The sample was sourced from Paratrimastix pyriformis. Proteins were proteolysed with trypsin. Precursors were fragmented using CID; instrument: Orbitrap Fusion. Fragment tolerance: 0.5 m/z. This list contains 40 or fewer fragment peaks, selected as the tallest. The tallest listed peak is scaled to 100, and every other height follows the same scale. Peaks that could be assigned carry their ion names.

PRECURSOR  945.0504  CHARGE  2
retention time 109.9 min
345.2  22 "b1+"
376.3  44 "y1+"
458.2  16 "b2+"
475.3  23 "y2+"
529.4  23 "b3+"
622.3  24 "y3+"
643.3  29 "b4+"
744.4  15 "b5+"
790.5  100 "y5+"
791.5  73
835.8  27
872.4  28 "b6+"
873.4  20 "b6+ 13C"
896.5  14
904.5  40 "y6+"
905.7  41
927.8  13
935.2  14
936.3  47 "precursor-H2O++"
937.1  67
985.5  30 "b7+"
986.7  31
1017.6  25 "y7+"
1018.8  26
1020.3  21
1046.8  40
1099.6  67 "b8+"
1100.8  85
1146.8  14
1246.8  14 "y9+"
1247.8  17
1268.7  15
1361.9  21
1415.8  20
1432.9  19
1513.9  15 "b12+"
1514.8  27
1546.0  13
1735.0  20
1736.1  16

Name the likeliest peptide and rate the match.
[+229.1629]-DLANTQLNPAFVK[+229.1629], 99%

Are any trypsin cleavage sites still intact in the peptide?
None present.

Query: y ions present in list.
y1, y2, y3, y5, y6, y7 and y9.

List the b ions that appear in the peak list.
b1, b2, b3, b4, b5, b6, b7, b8 and b12.